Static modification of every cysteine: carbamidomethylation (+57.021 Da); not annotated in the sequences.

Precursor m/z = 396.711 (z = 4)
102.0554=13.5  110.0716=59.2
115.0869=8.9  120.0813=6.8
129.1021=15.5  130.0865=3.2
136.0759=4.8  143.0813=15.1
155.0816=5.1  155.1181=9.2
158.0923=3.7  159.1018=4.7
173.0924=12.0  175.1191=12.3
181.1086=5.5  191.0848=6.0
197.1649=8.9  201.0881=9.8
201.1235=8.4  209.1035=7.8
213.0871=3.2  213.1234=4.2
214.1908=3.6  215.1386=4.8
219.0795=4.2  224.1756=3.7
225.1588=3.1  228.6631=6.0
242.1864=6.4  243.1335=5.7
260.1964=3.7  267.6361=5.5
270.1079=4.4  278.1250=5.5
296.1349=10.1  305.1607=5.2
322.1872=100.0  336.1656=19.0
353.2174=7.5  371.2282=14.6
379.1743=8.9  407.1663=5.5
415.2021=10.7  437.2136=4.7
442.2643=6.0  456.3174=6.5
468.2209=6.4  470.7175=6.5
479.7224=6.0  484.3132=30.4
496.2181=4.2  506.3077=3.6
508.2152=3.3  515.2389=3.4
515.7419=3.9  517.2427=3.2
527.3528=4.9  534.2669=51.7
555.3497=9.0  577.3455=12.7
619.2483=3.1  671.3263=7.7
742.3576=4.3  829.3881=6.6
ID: KLEIAAESAHPDFR [99%]
Molecular formula: C70H110N20O22; Monoisotopic mass: 1582.8104 Da; Bond coverage: 12 of 13; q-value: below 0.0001; Neutral mass: 1582.815 Da
Fragment ions:
102.0554,imm. E
110.0716,imm. H
115.0869,internal AA-CO
120.0813,imm. F
143.0813,internal AA
158.0923,y1-NH3
173.0924,internal AE-CO
175.1191,y1
181.1086,internal AH-CO
201.0881,internal AE
209.1035,internal AH
213.0871,internal PD
214.1908,a2
215.1386,internal LE-CO
224.1756,b2-H2O
225.1588,b2-NH3
242.1864,b2
243.1335,internal LE
267.6361,y4^2+
278.1250,internal SAH-H2O
296.1349,internal SAH
305.1607,y2-NH3
322.1872,y2
336.1656,y5^2+
353.2174,b3-H2O
371.2282,b3
415.2021,y7^2+
437.2136,y3
456.3174,a4
470.7175,y8-H2O^2+
479.7224,y8^2+
484.3132,b4
515.2389,y9^2+
515.7419,y9^2+ 13C
517.2427,y4-NH3
527.3528,a5
534.2669,y4
555.3497,b5
671.3263,y5
742.3576,y6
829.3881,y7

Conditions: Organism: Chlamydomonas reinhardtii. Sample conditions: strain: 21gr (CC-1690, mt+); genotype: wild type; material: cilia. The digesting enzyme was trypsin. Which instrument and fragmentation? Q Exactive HF and HCD.